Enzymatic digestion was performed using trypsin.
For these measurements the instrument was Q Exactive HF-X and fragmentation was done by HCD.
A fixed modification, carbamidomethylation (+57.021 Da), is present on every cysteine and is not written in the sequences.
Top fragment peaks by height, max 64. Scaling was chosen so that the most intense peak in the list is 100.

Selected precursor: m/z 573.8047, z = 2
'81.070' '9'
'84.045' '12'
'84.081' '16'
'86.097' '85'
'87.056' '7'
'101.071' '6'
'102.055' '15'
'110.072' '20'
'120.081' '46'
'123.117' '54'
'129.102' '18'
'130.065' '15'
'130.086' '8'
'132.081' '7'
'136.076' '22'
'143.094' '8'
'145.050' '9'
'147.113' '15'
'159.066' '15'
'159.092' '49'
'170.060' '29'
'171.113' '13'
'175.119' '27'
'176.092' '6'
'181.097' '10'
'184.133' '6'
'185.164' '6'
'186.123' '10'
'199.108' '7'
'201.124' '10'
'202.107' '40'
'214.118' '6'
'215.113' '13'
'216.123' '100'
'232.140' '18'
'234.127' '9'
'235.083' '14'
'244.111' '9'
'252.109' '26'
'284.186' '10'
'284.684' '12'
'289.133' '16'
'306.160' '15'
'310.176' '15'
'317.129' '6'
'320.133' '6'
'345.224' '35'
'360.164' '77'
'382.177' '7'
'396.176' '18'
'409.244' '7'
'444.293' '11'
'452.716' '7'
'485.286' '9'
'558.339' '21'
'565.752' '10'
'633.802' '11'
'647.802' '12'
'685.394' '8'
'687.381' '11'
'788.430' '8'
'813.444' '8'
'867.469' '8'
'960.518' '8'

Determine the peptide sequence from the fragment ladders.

The precursor's neutral mass is 1145.595 Da, given m/z 573.8047 and charge 2+.

y ions: C-terminus first, starting mass water plus a proton (19.018):
y1 147.113: +128.095 = K
y2 310.176: +163.063 = Y
y3 409.244: +99.068 = V
y5 685.394: +276.150 = a gap, perhaps L/I + Y
y6 813.444: +128.050 = Q
y7 960.518: +147.074 = F
MH+ exceeds the last y ion by 186.08, corresponding to W

Partial sequence: WFQ<gap 276.150>VYK.

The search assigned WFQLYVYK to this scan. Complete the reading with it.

LY weighs 276.147, for the gap of 276.150.
Whole peptide: calculated 1145.591 Da, measured 1145.595.

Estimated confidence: 0.99
Marked peaks: [(147.11, "y1"), (310.18, "y2"), (409.24, "y3"), (685.39, "y5"), (813.44, "y6"), (960.52, "y7"), (129.10, "y1-H2O"), (130.09, "y1-NH3"), (306.16, "a2"), (84.05, "immonium Q-NH3"), (84.08, "immonium K-NH3"), (86.10, "immonium L/I"), (101.07, "immonium Q"), (120.08, "immonium F"), (136.08, "immonium Y"), (159.09, "immonium W")]